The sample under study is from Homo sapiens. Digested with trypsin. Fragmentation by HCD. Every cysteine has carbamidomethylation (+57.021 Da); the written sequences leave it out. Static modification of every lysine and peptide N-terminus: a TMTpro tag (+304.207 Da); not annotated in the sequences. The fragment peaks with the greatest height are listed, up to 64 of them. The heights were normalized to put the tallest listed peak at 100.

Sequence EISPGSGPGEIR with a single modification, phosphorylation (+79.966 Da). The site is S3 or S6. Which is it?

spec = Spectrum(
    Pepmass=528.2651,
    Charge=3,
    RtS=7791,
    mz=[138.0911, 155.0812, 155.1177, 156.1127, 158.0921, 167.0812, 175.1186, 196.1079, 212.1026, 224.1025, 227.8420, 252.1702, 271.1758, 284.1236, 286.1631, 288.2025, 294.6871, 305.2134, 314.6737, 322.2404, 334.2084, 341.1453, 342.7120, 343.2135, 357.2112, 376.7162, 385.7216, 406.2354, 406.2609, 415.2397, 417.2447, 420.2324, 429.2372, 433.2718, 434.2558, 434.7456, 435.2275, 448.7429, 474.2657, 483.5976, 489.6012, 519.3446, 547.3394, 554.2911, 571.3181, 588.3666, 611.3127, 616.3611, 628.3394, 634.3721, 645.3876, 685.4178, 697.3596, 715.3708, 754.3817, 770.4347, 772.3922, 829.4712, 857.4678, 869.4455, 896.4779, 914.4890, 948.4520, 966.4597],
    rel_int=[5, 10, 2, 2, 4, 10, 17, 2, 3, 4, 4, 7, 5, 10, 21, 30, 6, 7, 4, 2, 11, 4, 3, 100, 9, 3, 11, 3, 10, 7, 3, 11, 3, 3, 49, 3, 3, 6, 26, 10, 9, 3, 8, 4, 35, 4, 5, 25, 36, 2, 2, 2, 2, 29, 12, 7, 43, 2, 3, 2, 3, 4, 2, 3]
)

The modification lies on S3, hence EIS(ph)PGSGPGEIR. When tested against y9^2+ at 435.2275, y7 at 715.3708 and y8 at 772.3922, the placement at S3 holds and the placement at S6 does not.

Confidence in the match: 99%
Interpreted peaks: 155.08 PG internal; 158.09 y1-NH3; 175.12 y1; 212.10 GPG internal; 271.18 y2-NH3; 284.12 PGE internal; 286.16 y5^2+; 288.20 y2; 305.21 whole tag; 314.67 y6^2+; 341.15 GPGE internal; 406.26 a1; 417.24 y3; 434.26 b1; 435.23 y9^2+; 474.27 y4; 519.34 a2; 547.34 b2; 554.29 y5-NH3; 571.32 y5; 611.31 y6-NH3; 616.36 b3-H3PO4; 628.34 y6; 697.36 y7-H2O; 715.37 y7; 754.38 y8-H2O; 770.43 b5-H3PO4; 772.39 y8; 857.47 b6-H3PO4; 869.45 y9; 914.49 b7-H3PO4